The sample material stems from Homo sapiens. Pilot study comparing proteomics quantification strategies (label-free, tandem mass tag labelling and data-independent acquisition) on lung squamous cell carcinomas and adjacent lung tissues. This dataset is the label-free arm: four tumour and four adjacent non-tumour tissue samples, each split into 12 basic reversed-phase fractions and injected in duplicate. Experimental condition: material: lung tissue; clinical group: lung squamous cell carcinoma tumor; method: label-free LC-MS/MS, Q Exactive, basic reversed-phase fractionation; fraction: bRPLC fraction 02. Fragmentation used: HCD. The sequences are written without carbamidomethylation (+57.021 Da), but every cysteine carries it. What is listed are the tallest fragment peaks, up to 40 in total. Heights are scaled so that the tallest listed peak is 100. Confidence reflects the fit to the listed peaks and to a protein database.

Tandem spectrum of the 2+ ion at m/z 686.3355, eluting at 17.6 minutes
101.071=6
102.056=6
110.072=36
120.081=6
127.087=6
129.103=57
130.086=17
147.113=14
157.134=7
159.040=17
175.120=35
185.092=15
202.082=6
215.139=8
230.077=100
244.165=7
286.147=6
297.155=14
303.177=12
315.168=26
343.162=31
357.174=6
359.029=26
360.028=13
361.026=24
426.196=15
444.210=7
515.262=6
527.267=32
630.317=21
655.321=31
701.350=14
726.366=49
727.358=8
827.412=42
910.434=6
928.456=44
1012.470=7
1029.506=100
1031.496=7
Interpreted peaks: {"175.120": "y1 +R", "303.177": "y2 +Q", "527.267": "y4 +SH", "655.321": "y5 +Q", "726.366": "y6 +A", "827.412": "y7 +T", "928.456": "y8 +T", "1029.506": "y9 +T", "515.262": "y9^2", "159.040": "b1 +(+43.01)-D", "230.077": "b2 +A", "343.162": "b3 +I", "444.210": "b4 +T", "1012.470": "y9-NH3", "426.196": "b4-H2O", "202.082": "a2", "315.168": "a3", "215.139": "internal-IT", "101.071": "Q immonium", "110.072": "H immonium"}
Top candidate: (+43.01)-DAITTTAQSHQR
Match probability: 0.99
Elemental formula: C54H90N20O22 | Calculated monoisotopic mass: 1370.6539 Da | Mass error: +1.9 ppm | Explained intensity: 69% | Backbone bonds with an ion: 10 of 11